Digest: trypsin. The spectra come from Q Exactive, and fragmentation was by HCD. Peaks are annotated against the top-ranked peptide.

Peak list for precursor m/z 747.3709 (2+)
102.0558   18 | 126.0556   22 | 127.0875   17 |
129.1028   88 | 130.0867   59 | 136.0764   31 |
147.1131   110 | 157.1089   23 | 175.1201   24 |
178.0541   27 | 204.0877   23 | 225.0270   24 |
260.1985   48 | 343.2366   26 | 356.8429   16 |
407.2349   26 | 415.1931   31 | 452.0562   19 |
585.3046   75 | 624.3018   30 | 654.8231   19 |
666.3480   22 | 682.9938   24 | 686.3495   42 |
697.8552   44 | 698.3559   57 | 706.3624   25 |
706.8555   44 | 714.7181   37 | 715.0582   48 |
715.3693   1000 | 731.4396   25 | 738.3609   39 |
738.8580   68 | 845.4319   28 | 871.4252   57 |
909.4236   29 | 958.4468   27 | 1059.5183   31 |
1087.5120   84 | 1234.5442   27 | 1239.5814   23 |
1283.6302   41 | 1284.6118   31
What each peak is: 147.11: y1 +K | 260.20: y2 +L | 407.23: y3 +M[Oxidation] | 909.42: y8 | 415.19: b3 +REE | 585.30: b5 +AV | 686.35: b6 +T | 871.43: b8 +GQ | 958.45: b9 +S | 1087.51: b10 +E | 1234.54: b11 +M[Oxidation] | 129.10: y1-H2O | 130.09: y1-NH3 | 343.24: y3-CH4SO | 1283.63: b12-CH4SO | 715.37: precursor-CH4SO^2 | 738.36: precursor-H2O^2 | 738.86: precursor-NH3^2 | 102.06: E immonium
First choice: REEAVTGQSEM[Oxidation]LK - 99%
Mods: oxidation on M11; Chemical formula: C60H104N18O24S; Theoretical neutral mass: 1492.7192 Da; Matched intensity: 73%; Observed mass: 1492.727 Da